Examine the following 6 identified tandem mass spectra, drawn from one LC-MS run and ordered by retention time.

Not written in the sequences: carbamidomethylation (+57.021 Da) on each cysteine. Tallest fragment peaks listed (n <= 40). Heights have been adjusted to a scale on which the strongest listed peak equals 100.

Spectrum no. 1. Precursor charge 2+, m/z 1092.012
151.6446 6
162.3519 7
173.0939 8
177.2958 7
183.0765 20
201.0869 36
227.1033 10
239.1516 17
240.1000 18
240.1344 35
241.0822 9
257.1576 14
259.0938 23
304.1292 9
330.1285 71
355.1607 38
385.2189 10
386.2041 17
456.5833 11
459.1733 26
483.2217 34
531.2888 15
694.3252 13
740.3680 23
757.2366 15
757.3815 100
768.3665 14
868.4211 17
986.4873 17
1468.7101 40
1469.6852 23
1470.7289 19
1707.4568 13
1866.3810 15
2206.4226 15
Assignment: [+42.0106]-SAEEQKPEQQTQPEQQQK, fairly confident
Theoretical neutral mass: 2182.0138 Da; Bond coverage: 7 of 17; Taxon: Madurella mycetomatis; Order not shown by the fragments: S1-A2, Q5-K6, P7-Q10, T11-Q12, P13-E14, Q15-K18
Fragment annotation: 173.09 a2 | 183.08 b2-18 | 201.09 b2 | 227.10 internal PE | 241.08 internal EE-18 | 259.09 internal EE | 330.13 b3 | 355.16 internal PEQ | 385.22 y3-18 | 386.20 y3-17 | 459.17 b4 | 483.22 internal PEQQ | 531.29 y4 | 740.37 y6-17 | 757.38 y6 | 868.42 y7-17 | 986.49 y8 | 1468.71 y12

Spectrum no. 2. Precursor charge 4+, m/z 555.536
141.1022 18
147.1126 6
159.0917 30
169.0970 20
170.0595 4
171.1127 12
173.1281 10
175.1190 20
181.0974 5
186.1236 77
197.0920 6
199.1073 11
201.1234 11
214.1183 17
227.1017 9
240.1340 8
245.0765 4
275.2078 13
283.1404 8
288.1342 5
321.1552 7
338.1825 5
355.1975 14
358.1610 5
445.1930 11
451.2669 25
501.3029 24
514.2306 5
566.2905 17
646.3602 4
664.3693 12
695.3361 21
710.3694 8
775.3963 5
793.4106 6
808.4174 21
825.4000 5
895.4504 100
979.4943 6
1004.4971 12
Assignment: QELKLDDTVPTWEYPEKK, fairly confident
Theoretical neutral mass: 2218.1158 Da; Bond coverage: 6 of 17; Taxon: Madurella mycetomatis; Order not shown by the fragments: Q1-T11, P15-E16
Fragment annotation: 147.11 y1 | 159.09 Imm-W | 275.21 y2 | 355.20 b6-18^2 | 445.19 internal LDDT | 501.30 y4 | 514.23 internal PTWE | 646.36 y5-18 | 664.37 y5 | 710.37 b6-17 | 775.40 y6-18 | 793.41 y6 | 825.40 b7-17 | 979.49 y7

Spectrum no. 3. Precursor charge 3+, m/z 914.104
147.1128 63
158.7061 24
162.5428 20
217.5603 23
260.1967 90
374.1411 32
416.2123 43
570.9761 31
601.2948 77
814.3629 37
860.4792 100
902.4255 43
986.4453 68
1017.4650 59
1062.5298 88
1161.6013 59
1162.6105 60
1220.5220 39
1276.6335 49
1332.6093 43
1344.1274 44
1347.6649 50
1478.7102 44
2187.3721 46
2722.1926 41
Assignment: [-17.0265]-QISDSKGDTAYLMADVSDVRTEDIK, fairly confident
Theoretical neutral mass: 2739.2909 Da; Bond coverage: 10 of 24; Taxon: Madurella mycetomatis; Order not shown by the fragments: Q1-D8, T9-A10, Y11-L12, S17-D18, V19-D23
Fragment annotation: 147.11 y1 | 260.20 y2 | 814.36 b8 | 860.48 y7 | 986.45 b10 | 1062.53 y9 | 1161.60 y10 | 1162.61 y10 13C | 1276.63 y11 | 1347.66 y12 | 1478.71 y13

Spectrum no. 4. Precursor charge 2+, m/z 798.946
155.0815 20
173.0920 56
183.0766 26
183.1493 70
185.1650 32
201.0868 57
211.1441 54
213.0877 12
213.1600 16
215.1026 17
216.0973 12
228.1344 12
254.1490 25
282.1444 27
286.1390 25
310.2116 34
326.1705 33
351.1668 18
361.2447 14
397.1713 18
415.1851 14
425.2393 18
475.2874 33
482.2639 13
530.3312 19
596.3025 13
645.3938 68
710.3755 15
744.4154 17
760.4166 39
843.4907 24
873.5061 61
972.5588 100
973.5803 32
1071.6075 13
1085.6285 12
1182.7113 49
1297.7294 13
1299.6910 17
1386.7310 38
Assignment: EAVDPIVIDGINTLK, confident
Theoretical neutral mass: 1595.8770 Da; Bond coverage: 8 of 14; Taxon: Madurella mycetomatis; Order not shown by the fragments: E1-A2, P5-V7, G10-I11, T13-K15
Fragment annotation: 173.09 a2 | 183.08 b2-18 | 183.15 internal PI-28 | 185.17 internal IV-28 | 201.09 b2 | 211.14 internal PI | 213.09 internal DP | 213.16 internal IV | 215.10 internal VD | 216.10 internal NT | 228.13 internal IN | 282.14 b3-18 | 286.14 internal AVD | 310.21 internal PIV | 326.17 internal DPI | 361.24 y3 | 397.17 b4-18 | 415.19 b4 | 425.24 internal VDPI | 475.29 y4 | 645.39 y6 | 760.42 y7 | 873.51 y8 | 1182.71 y11 | 1297.73 y12

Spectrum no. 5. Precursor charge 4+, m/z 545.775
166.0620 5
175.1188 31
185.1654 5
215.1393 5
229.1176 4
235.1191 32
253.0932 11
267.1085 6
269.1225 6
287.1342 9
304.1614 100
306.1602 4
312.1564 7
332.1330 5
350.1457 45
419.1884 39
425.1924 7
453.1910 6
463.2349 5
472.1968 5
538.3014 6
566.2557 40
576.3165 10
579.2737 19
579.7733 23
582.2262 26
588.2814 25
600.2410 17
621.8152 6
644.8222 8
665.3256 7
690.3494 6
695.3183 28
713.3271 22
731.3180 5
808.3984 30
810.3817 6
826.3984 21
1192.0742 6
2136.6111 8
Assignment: EGFHELIPHDLINVFDER, confident
Theoretical neutral mass: 2179.0698 Da; Bond coverage: 9 of 17; Taxon: Madurella mycetomatis; Order not shown by the fragments: E1-E5, I7-D10, I12-N13
Fragment annotation: 175.12 y1 | 229.12 internal DL | 235.12 internal PH | 253.09 internal HD | 267.11 internal HE | 287.13 y2-17 | 304.16 y2 | 350.15 internal PHD | 419.19 y3 | 453.19 b4-18 | 566.26 y4 | 576.32 internal PHDLI | 579.27 b10-18^2 | 579.77 b10-18^2 13C | 582.23 b5-18 | 588.28 b10^2 | 600.24 b5 | 644.82 b11^2 | 665.33 y5 | 695.32 b6-18 | 713.33 b6 | 808.40 b7-18

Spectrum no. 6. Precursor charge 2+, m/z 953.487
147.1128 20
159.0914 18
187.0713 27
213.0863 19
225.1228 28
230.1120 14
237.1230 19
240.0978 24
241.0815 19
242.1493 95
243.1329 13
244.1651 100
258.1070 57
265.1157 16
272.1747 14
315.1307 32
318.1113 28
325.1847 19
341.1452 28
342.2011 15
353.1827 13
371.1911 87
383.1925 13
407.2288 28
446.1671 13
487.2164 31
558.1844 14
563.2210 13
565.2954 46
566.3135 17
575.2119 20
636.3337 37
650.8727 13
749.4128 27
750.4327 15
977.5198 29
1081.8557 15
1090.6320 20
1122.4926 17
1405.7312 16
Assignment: IQEMGEQLLDLAGTYPK, confident
Theoretical neutral mass: 1904.9554 Da; Bond coverage: 9 of 16; Taxon: Madurella mycetomatis; Order not shown by the fragments: I1-Q2, M4-L8, L9-D10, G13-T14
Fragment annotation: 147.11 y1 | 187.07 internal GE | 225.12 b2-17 | 230.11 internal AGT | 237.12 internal TY-28 | 240.10 internal QE-18 | 242.15 b2 | 244.17 y2 | 258.11 internal QE | 265.12 internal TY | 315.13 internal GEQ | 318.11 internal EMG | 342.20 internal LLD | 353.18 b3-18 | 371.19 b3 | 407.23 y3 | 446.17 internal QEMG | 565.30 y5 | 636.33 y6 | 749.41 y7 | 977.52 y9

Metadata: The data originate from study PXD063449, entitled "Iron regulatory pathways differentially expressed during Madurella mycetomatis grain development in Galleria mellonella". Source species: Madurella mycetomatis. Sample conditions: strain: MM55; material: mycelia; treatment: iron limitation; time: 7 days; medium: iron-deplete yeast nitrogen base with glucose and glutamine, pH 6.5; extract: SDS lysate, FASP tryptic digest. Enzyme used for proteolysis: trypsin. Mass spectrometer Q Exactive, fragmentation HCD.